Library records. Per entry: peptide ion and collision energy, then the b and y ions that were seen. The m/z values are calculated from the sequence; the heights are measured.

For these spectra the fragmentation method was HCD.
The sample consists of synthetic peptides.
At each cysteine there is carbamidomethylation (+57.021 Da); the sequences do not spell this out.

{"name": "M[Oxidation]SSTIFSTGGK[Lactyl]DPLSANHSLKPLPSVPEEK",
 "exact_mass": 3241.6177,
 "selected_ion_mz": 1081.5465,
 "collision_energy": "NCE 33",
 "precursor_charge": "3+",
 "MZ": [147.113, 235.075, 276.155, 322.107, 423.154, 502.251, 536.238, 601.319, 785.404, 972.033, 995.541, 1123.636, 1186.626, 1280.666, 1323.752, 1732.923],
 "intensity": [7, 53, 15, 8, 11, 100, 4, 5, 32, 19, 28, 4, 5, 8, 8, 4],
 "assignment": ["y1", "b2", "y2", "b3", "b4", "y4", "b5", "y5", "y7", "y18^2+", "y9", "y10", "y22^2+", "y24^2+", "y12", "y16"]}

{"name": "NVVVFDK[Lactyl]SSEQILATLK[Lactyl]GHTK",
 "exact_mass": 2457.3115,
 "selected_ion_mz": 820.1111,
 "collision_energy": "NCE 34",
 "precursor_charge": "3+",
 "MZ": [147.113, 214.119, 248.160, 313.187, 385.219, 412.255, 442.241, 642.357, 755.441, 792.933, 856.489, 874.467, 892.991, 927.526, 950.505, 1024.039, 1040.610, 1073.573, 1153.694, 1281.753, 1410.795, 1497.827, 1584.859],
 "intensity": [8, 100, 7, 70, 8, 10, 27, 21, 18, 3, 34, 3, 7, 53, 5, 4, 47, 4, 25, 14, 10, 14, 16],
 "assignment": ["y1", "b2", "y2", "b3", "y3", "b4", "y4", "y5", "y6", "y14^2+", "y7", "b7", "y15^2+", "y8", "y16^2+", "y17^2+", "y9", "y18^2+", "y10", "y11", "y12", "y13", "y14"]}

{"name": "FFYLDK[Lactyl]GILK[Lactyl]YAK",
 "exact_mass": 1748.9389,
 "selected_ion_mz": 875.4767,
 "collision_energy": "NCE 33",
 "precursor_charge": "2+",
 "MZ": [147.113, 218.150, 295.144, 381.213, 458.207, 571.292, 581.329, 694.413, 807.497, 864.519, 1064.635, 1179.662, 1292.746, 1455.809],
 "intensity": [27, 18, 100, 42, 23, 5, 45, 44, 11, 55, 26, 63, 30, 16],
 "assignment": ["y1", "y2", "b2", "y3", "b3", "b4", "y4", "y5", "y6", "y7", "y8", "y9", "y10", "y11"]}

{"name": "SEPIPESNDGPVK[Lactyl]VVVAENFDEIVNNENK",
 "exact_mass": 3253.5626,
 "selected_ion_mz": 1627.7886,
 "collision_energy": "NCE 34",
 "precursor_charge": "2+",
 "MZ": [217.082, 261.156, 314.135, 504.241, 618.284, 717.353, 830.437, 959.479, 1074.506, 1335.618, 1464.660, 1535.697, 1634.766, 1733.834, 1832.902],
 "intensity": [48, 55, 66, 25, 100, 86, 44, 30, 50, 34, 27, 59, 42, 39, 33],
 "assignment": ["b2", "y2", "b3", "y4", "y5", "y6", "y7", "y8", "y9", "y11", "y12", "y13", "y14", "y15", "y16"]}

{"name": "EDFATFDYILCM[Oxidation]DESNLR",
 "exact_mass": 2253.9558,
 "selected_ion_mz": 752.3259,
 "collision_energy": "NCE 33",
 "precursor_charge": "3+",
 "MZ": [175.119, 245.077, 288.203, 392.145, 402.246, 463.182, 489.278, 564.230, 618.321, 733.348, 826.325, 880.383, 989.389],
 "intensity": [39, 59, 16, 26, 21, 12, 63, 16, 61, 100, 20, 63, 14],
 "assignment": ["y1", "b2", "y2", "b3", "y3", "b4", "y4", "b5", "y5", "y6", "b7", "y7", "b8"]}

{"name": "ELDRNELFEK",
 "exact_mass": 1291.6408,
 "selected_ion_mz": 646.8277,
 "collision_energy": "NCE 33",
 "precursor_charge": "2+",
 "MZ": [147.113, 243.134, 276.155, 379.177, 423.224, 435.719, 468.251, 514.262, 536.308, 582.306, 628.305, 757.348, 870.432, 935.495, 1017.500, 1050.521, 1146.543],
 "intensity": [80, 12, 41, 5, 32, 4, 13, 6, 11, 6, 5, 82, 100, 7, 77, 38, 70],
 "assignment": ["y1", "b2", "y2", "b6^2+", "y3", "b7^2+", "y7^2+", "b4", "y4", "y9^2+", "b5", "b6", "b7", "y7", "b8", "y8", "b9"]}

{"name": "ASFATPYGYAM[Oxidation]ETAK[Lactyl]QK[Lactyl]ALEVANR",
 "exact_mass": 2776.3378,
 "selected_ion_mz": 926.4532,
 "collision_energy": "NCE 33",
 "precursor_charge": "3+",
 "MZ": [159.076, 175.119, 289.162, 306.145, 360.199, 377.182, 459.267, 478.230, 588.310, 701.394, 772.431, 972.547, 1100.606, 1150.565, 1300.722, 1371.759, 1472.807],
 "intensity": [5, 47, 23, 24, 54, 14, 48, 16, 59, 59, 100, 75, 55, 11, 41, 21, 14],
 "assignment": ["b2", "y1", "y2", "b3", "y3", "b4", "y4", "b5", "y5", "y6", "y7", "y8", "y9", "y19^2+", "y10", "y11", "y12"]}

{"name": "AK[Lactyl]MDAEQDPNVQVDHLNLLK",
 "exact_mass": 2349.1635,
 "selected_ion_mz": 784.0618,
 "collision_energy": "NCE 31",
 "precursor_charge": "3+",
 "MZ": [147.113, 187.144, 244.166, 260.197, 272.160, 373.281, 403.201, 423.687, 487.324, 518.228, 540.314, 589.265, 589.848, 600.408, 646.870, 695.396, 718.308, 737.467, 752.910, 816.939, 852.494, 916.979, 951.562, 961.393, 974.492, 1040.012, 1079.621, 1178.689, 1271.557, 1292.732, 1389.785, 1613.711],
 "intensity": [16, 1, 6, 18, 100, 2, 5, 1, 8, 6, 2, 4, 2, 5, 3, 33, 4, 16, 6, 1, 15, 9, 12, 1, 16, 2, 16, 4, 1, 1, 16, 1],
 "assignment": ["y1", "y3^2+", "y4^2+", "y2", "b2", "y3", "b3", "b7^2+", "y4", "b4", "y9^2+", "b5", "y10^2+", "y5", "y11^2+", "y12^2+", "b6", "y6", "y13^2+", "y14^2+", "y7", "y16^2+", "y8", "b8", "y17^2+", "y18^2+", "y9", "y10", "b11", "y11", "y12", "b14"]}

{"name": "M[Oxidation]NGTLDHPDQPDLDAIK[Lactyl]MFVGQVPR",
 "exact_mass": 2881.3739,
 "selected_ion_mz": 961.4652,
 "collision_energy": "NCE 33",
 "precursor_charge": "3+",
 "MZ": [175.119, 262.086, 272.172, 371.240, 556.320, 655.389, 669.275, 725.817, 783.330, 785.325, 802.457, 818.849, 933.497, 975.449, 997.404, 1125.463, 1133.614, 1246.698, 1317.735, 1337.543, 1432.762, 1749.775],
 "intensity": [32, 10, 84, 14, 65, 31, 10, 7, 19, 9, 71, 16, 100, 10, 8, 24, 77, 17, 10, 6, 12, 14],
 "assignment": ["y1", "b2", "y2", "y3", "y5", "y6", "b12^2+", "b13^2+", "b14^2+", "b7", "y7", "b15^2+", "y8", "b17^2+", "b9", "b10", "y9", "y10", "y11", "b12", "y12", "b16"]}

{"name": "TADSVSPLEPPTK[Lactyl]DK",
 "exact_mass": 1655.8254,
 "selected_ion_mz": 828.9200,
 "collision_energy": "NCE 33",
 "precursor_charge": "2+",
 "MZ": [147.113, 173.092, 262.140, 288.119, 375.151, 462.256, 561.251, 563.304, 658.304, 660.356, 757.409, 886.452, 999.536, 1096.589, 1183.620, 1282.689],
 "intensity": [6, 9, 1, 9, 10, 3, 2, 2, 2, 6, 100, 5, 3, 30, 30, 2],
 "assignment": ["y1", "b2", "y2", "b3", "b4", "y3", "b6", "y4", "b7", "y5", "y6", "y7", "y8", "y9", "y10", "y11"]}

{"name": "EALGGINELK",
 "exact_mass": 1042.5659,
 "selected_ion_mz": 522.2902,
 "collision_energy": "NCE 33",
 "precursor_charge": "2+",
 "MZ": [147.113, 201.087, 260.197, 308.687, 314.171, 337.198, 389.239, 422.250, 428.214, 503.282, 616.366, 673.388, 730.409, 843.493, 914.531],
 "intensity": [8, 27, 13, 1, 1, 1, 4, 3, 1, 19, 7, 26, 100, 26, 3],
 "assignment": ["y1", "b2", "y2", "y5^2+", "b3", "y6^2+", "y3", "y8^2+", "b5", "y4", "y5", "y6", "y7", "y8", "y9"]}